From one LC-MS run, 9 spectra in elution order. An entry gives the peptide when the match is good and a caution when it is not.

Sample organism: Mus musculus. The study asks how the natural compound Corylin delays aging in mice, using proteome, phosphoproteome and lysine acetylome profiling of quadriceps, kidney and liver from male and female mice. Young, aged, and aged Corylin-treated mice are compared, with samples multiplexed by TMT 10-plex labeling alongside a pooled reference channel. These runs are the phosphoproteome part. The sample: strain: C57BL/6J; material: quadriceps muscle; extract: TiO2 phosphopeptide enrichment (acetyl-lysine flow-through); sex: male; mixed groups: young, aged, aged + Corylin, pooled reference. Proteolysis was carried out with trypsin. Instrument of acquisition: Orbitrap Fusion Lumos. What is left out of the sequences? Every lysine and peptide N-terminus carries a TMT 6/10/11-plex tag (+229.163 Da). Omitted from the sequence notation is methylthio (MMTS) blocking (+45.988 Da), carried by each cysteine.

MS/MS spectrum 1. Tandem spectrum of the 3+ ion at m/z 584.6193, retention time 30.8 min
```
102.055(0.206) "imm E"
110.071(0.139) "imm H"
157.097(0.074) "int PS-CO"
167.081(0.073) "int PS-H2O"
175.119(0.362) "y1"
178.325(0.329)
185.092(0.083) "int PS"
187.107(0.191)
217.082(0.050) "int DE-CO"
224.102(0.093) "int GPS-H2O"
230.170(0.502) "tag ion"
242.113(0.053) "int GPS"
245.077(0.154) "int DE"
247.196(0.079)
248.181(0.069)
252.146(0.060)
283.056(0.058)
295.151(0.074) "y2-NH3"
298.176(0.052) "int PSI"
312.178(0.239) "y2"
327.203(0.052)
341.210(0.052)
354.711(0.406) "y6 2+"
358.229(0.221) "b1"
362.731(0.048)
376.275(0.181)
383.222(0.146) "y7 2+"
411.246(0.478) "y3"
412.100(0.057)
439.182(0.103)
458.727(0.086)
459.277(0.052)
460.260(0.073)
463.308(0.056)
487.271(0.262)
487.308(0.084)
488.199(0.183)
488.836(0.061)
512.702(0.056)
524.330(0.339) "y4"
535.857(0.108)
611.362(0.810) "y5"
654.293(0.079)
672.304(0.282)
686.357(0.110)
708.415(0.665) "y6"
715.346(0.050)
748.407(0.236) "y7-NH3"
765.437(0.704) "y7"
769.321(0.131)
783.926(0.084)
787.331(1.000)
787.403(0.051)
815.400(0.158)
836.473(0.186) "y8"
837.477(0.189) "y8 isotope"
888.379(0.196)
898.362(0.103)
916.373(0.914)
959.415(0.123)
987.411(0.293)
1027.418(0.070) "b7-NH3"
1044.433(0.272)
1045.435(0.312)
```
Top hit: QEYDEAGPSIVHR, carrying a sodium ion in place of a proton (+21.982 Da) at an undetermined site
Probability: 90%

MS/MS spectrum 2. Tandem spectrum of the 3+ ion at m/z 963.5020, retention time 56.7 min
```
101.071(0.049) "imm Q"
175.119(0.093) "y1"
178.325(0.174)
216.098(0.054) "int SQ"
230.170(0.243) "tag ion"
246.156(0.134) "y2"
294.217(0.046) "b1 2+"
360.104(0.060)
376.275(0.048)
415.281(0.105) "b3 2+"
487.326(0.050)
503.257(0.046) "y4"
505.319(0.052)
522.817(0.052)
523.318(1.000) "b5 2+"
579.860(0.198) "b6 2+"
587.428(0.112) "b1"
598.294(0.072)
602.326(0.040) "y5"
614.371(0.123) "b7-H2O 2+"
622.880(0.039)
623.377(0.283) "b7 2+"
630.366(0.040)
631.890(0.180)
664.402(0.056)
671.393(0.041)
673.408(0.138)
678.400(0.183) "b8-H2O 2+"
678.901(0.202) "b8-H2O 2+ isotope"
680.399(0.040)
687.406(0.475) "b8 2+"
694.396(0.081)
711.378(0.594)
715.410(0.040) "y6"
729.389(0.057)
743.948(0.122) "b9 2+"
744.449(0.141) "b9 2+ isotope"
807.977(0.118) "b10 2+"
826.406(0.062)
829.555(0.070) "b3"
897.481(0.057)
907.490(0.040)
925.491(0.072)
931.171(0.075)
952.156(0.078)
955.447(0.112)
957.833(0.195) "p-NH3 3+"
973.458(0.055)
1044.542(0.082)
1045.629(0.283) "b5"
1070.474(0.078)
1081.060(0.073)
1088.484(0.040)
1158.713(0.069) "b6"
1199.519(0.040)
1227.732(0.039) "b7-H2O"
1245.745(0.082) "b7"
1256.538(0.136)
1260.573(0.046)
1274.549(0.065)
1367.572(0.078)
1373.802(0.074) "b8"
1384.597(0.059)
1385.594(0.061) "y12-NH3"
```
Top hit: KLETDISQIQGEM[Oxidation]ED[Dehydrated]IVQEAR
Probability: 35%
Could also be: KLETDISQIQGEM[Oxidation]E[Dehydrated]DIVQEAR (confidence 25%); KLETDISQIQGE[Dehydrated]M[Oxidation]EDIVQEAR (confidence 25%)

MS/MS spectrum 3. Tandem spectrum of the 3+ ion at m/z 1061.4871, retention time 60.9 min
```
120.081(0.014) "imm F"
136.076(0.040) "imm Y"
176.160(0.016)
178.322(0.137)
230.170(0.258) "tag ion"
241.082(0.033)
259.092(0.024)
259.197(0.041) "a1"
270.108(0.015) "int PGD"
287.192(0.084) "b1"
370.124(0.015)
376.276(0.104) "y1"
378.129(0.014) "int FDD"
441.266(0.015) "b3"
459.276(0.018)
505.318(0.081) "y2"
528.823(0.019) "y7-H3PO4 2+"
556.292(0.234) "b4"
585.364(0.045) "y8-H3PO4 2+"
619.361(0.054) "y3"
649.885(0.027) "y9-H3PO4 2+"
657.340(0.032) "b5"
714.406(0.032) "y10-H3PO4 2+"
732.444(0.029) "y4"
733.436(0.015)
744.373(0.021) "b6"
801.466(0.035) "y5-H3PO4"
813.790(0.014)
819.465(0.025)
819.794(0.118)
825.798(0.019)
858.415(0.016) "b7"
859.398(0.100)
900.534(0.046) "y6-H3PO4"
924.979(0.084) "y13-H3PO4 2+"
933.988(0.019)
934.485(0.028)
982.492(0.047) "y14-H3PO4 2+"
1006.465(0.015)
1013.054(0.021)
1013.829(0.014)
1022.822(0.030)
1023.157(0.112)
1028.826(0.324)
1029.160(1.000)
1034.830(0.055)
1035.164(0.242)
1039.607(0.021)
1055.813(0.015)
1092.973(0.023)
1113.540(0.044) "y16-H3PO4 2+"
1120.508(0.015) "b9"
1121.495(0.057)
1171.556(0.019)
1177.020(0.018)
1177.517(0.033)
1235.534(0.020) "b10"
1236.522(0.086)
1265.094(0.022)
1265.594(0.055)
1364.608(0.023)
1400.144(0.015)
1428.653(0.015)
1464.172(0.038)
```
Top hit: GPGDTSNFDDYEEEEIRVS[Phospho]INEK as its M+1 isotope
Probability: 99%
Calculated mass: 3180.4542 Da; Protein: cAMP-dependent protein kinase catalytic subunit alpha (Prkaca, P05132); Order not fixed by the main ion series: P2-G3, F8-D9, Y11-S19

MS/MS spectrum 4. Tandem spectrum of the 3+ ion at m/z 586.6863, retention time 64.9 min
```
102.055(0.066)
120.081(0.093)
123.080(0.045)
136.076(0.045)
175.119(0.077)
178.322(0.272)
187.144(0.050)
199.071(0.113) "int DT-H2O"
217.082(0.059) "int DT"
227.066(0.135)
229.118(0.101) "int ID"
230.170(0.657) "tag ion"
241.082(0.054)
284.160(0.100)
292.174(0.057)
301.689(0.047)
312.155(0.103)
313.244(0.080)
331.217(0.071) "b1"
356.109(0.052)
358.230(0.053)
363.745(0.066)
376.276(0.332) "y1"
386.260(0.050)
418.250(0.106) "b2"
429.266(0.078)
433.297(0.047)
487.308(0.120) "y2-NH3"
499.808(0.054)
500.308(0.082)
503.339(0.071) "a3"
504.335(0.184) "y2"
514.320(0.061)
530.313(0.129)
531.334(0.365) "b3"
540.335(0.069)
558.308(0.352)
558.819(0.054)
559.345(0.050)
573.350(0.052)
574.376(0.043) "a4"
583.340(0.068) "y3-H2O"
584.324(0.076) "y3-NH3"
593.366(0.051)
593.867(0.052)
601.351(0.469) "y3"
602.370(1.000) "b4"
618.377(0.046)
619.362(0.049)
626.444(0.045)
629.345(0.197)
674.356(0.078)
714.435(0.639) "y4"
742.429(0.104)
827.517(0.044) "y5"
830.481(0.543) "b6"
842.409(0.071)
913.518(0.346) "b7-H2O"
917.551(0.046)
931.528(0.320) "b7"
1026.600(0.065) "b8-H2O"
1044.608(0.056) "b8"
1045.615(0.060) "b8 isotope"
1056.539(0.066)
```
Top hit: TSIAIDTIIN[Ammonia-loss]QK
Probability: 75%
Could also be: another sequence or form (confidence 25%)

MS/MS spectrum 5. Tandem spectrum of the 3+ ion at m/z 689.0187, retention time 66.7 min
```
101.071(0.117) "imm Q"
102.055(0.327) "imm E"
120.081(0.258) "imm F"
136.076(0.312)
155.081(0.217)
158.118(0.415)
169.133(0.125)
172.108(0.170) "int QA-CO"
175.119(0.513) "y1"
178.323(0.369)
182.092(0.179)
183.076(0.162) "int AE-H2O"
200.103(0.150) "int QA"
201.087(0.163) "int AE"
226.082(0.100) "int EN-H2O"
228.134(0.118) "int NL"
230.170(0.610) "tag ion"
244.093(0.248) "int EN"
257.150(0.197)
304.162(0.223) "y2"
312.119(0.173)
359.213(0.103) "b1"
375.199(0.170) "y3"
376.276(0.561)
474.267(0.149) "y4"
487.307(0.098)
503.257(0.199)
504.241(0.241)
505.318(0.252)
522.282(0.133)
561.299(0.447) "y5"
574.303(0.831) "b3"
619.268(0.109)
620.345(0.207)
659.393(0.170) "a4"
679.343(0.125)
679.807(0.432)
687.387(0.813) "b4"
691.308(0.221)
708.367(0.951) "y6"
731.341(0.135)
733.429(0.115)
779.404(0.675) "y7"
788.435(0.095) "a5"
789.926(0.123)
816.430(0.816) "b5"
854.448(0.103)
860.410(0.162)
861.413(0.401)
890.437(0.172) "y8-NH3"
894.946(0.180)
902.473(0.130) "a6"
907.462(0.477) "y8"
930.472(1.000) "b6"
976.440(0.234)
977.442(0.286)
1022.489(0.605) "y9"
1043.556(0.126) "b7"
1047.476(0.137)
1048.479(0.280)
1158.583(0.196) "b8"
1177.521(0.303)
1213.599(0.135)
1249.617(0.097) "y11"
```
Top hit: Q[Deamidated]TNLENLDQAFSVAER
Probability: 75%
Could also be: QTN[Deamidated]LENLDQAFSVAER (confidence 25%)
Protein: Plectin (Plec, Q9QXS1)

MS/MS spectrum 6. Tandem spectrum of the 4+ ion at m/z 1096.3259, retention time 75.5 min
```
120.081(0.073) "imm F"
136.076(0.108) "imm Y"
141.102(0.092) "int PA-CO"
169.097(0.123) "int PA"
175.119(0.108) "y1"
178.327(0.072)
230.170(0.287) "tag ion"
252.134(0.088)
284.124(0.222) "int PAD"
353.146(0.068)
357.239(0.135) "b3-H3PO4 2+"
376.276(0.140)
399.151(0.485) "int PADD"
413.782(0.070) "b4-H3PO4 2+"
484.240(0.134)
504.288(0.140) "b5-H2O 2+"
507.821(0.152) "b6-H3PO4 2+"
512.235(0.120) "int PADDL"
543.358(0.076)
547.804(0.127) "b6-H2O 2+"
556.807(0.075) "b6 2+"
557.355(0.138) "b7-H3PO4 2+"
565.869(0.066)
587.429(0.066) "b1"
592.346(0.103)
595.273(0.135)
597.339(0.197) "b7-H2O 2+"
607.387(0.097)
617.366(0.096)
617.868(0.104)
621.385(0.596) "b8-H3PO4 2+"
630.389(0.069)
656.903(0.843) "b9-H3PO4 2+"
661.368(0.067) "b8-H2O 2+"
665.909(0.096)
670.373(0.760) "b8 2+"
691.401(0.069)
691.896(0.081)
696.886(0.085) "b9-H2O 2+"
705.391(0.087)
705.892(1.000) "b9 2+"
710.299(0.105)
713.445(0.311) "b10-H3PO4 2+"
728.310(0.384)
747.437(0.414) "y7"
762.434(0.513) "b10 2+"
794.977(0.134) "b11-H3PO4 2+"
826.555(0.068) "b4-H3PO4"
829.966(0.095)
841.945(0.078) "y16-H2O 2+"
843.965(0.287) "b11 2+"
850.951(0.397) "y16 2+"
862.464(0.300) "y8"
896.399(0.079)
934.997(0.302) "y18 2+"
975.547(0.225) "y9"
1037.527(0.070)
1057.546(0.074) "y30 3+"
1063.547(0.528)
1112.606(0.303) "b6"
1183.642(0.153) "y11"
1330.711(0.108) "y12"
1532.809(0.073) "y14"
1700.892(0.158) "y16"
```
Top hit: KGS[Phospho]ITSVQAIYVPADDLTDPAPATTFAHLDATTVLSR as its M+1 isotope
Probability: 98%
Calculated mass: 4380.2660 Da; Protein: ATP synthase F(1) complex catalytic subunit beta, mitochondrial (Atp5f1b, P56480); Order not fixed by the main ion series: G2-S6, V12-D19, P20-A21, P22-A23, A27-H28, A31-S36

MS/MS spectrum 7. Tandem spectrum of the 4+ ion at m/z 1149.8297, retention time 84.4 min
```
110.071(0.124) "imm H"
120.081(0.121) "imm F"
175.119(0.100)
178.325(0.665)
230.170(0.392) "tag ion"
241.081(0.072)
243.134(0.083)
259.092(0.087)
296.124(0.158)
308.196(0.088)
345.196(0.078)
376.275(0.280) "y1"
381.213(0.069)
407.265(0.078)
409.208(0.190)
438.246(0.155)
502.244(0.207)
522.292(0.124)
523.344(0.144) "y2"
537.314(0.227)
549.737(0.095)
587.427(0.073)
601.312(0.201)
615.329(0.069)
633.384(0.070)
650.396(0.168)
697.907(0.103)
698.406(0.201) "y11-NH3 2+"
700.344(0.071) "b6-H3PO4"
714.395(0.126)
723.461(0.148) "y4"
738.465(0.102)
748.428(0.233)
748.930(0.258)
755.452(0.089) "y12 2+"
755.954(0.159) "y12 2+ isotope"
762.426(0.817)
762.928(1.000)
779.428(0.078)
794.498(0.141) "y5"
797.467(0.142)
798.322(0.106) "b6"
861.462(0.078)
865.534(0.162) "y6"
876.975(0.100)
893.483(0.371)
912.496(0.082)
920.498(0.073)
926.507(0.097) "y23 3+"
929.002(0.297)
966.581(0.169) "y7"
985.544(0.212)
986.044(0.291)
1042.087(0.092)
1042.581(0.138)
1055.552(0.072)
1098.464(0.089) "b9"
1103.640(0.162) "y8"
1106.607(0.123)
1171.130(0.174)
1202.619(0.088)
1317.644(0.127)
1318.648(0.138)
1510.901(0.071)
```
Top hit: SGS[Phospho]AADTQAVADAVTYQLGFHSIELNEPPLVHTAASLFK as its M+2 isotope
Probability: 50%
Could also be: S[Phospho]GSAADTQAVADAVTYQLGFHSIELN[Deamidated]EPPLVHTAASLFK as its M+1 isotope (confidence 20%); S[Phospho]GSAADTQAVADAVTYQLGFHSIELNEPPLVHTAASLFK as its M+2 isotope (confidence 15%); S[Phospho]GSAADTQAVADAVTYQ[Deamidated]LGFHSIELNEPPLVHTAASLFK as its M+1 isotope (confidence 5%)
Protein: Proteasome subunit beta type-6 (Psmb6, Q60692)

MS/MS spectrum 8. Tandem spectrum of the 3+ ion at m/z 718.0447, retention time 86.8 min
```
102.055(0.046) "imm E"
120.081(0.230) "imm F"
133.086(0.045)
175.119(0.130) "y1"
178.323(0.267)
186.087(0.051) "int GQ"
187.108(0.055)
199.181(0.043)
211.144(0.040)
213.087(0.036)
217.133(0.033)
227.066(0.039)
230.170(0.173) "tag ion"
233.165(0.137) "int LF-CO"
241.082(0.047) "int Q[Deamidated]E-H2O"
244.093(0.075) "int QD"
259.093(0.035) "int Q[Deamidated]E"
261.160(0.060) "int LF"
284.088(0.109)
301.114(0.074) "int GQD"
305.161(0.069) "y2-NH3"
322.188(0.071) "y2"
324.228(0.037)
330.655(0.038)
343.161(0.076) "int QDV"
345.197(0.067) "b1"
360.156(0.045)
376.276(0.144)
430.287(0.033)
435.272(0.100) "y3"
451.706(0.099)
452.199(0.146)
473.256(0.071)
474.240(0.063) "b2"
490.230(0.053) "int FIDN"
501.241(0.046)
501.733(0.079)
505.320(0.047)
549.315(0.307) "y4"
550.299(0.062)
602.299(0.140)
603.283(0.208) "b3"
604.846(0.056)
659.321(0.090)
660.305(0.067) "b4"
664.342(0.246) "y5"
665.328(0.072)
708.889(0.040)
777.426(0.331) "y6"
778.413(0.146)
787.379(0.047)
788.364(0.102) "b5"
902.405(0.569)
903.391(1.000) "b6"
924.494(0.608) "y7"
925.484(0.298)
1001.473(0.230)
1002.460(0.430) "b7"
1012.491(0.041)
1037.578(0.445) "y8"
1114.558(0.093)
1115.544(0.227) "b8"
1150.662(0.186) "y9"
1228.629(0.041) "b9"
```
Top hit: DQ[Deamidated]EGQDVLLFIDNIFR
Probability: 80%
Could also be: DQEGQ[Deamidated]DVLLFIDNIFR (confidence 15%)
Protein: ATP synthase F(1) complex catalytic subunit beta, mitochondrial (Atp5f1b, P56480)

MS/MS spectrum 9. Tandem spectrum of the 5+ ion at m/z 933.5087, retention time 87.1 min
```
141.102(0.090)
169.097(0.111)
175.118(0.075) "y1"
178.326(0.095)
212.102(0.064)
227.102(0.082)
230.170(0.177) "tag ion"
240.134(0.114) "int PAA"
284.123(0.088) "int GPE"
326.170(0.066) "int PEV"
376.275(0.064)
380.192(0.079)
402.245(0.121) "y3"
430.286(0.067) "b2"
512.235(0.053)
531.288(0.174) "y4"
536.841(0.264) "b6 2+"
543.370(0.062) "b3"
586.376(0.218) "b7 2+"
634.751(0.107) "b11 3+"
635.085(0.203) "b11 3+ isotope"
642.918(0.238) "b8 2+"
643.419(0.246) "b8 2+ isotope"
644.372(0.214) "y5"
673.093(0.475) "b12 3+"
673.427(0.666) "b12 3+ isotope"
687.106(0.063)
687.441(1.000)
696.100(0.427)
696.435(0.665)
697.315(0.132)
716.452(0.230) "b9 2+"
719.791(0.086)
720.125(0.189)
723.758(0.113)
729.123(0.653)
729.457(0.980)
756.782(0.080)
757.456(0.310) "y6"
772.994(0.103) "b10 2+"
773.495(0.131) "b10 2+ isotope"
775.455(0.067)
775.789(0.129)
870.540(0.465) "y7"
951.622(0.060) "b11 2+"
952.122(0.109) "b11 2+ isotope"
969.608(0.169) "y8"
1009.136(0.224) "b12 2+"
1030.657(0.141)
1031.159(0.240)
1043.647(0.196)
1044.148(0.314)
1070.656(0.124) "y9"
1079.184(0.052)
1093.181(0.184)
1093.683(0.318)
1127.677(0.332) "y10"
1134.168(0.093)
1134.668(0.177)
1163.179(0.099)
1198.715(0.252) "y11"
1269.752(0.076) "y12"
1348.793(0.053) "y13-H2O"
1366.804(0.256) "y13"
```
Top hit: SLLGKDVLFLKDCVGPEVENACANPAAGTVILLENLR as its M+2 isotope
Probability: 65%
Could also be: SLLGKDVLFLKDCVGPEVEN[Deamidated]ACANPAAGTVILLENLR as its M+1 isotope (confidence 20%); SLLGKDVLFLKDCVGPEVENACAN[Deamidated]PAAGTVILLENLR as its M+1 isotope (confidence 15%)
Protein: Phosphoglycerate kinase 1 (Pgk1, P09411)